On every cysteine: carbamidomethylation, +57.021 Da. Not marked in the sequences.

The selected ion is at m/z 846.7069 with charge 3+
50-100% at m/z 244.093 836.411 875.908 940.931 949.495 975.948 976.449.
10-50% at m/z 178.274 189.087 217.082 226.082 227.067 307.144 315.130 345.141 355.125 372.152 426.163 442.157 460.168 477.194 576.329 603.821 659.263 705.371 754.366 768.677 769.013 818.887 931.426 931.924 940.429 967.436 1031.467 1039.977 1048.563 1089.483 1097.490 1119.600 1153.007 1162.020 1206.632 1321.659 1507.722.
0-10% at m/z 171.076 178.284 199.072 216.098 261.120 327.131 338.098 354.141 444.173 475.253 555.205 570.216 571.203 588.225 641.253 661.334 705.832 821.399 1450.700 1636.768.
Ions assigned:
mz,ion
189.087,a2
199.072,b2-H2O
216.098,internal QD-CO
217.082,b2
244.093,internal QD
307.144,y2
315.130,internal DQA
327.131,b3-H2O
345.141,b3
372.152,internal QDQ
442.157,b4-H2O
444.173,internal DQAE
460.168,b4
475.253,y7^2
570.216,b5-H2O
571.203,b5-NH3
576.329,y4
588.225,b5
603.821,y10^2
641.253,b6-H2O
659.263,b6
661.334,y11^2
705.371,y5
754.366,y13^2
818.887,y14^2
836.411,y6
875.908,y15^2
931.426,y16-H2O^2
931.924,y16-NH3^2
940.429,y16^2
940.931,y16^2 M+1
949.495,y7
967.436,y17-NH3^2
975.948,y17^2
976.449,y17^2 M+1
1031.467,y18-NH3^2
1039.977,y18^2
1048.563,y8
1097.490,y19^2
1119.600,y9
1153.007,y20-NH3^2
1206.632,y10
1321.659,y11
1450.700,y12
1507.722,y13
1636.768,y14
Top hit: SEQDQAENEGEDSAVLMERLCK
Match confidence: 99%
Theoretical neutral mass: 2537.1010 Da | Precursor error: -0.8 ppm | Matched intensity: 85% | Precursor neutral mass: 2537.099 Da | Order not fixed by the main ion series: S1-E2, R19-L20, C21-K22

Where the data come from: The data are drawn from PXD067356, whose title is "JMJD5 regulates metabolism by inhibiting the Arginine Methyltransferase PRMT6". Species listed for the study: Homo sapiens and Mus musculus. Experimental condition: genotype: JMJD5 wild type. Digestion protease: trypsin. Acquisition details: instrument Orbitrap Fusion Lumos, fragmentation HCD.